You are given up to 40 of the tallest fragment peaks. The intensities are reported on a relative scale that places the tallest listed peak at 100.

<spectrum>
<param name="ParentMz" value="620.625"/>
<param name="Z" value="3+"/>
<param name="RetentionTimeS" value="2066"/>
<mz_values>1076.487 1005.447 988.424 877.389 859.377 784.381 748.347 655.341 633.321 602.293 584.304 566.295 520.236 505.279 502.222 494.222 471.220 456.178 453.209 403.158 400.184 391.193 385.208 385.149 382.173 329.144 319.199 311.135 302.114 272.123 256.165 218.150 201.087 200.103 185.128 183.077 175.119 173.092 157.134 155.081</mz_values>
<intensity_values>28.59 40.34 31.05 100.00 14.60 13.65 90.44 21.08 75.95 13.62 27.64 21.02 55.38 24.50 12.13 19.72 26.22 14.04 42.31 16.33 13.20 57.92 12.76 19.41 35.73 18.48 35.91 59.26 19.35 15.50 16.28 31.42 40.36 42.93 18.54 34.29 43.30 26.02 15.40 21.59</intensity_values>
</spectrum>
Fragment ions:
ion	m/z
y1 +R	175.119
y3 +SE	391.193
y4 +E	520.236
y5 +L	633.321
y6 +D	748.347
y7 +E	877.389
y8 +Q	1005.447
y9 +A	1076.487
b2 +EA	201.087
b3 +Q	329.144
b4 +A	400.184
b5 +A	471.220
b6 +L	584.304
b7 +A	655.341
b8 +E	784.381
y4-H2O	502.222
y7-H2O	859.377
y8-NH3	988.424
y8-H2O²⁺	494.222
b2-H2O	183.077
b3-H2O	311.135
b4-H2O	382.173
b5-H2O	453.209
b6-H2O	566.295
a2	173.092
internal AL-CO	157.134
internal AL	185.128
internal AQ	200.103
internal AAL	256.165
internal AEA	272.123
internal ALAE	385.208
Interpretation: EAQAALAEAQEDLESER
Confidence in the match: firm
Modified residues: none; Elemental formula: C75H122N22O33; Intensity explained: 85%; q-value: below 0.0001; Taxon: Homo sapiens; Measured neutral mass: 1858.853 Da

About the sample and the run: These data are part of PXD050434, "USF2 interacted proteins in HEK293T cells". Species of origin: Homo sapiens. Recorded for this sample: strain: HEK293T; material: cells; genotype: overexpression of GFP-USF2; treatment: GFP-Trap pull-down (bait GFP-USF2); extract: GFP-Trap eluate. Peptides were produced with trypsin as the protease. Mass spectrometer: Orbitrap Exploris 240. Fragmentation method: HCD.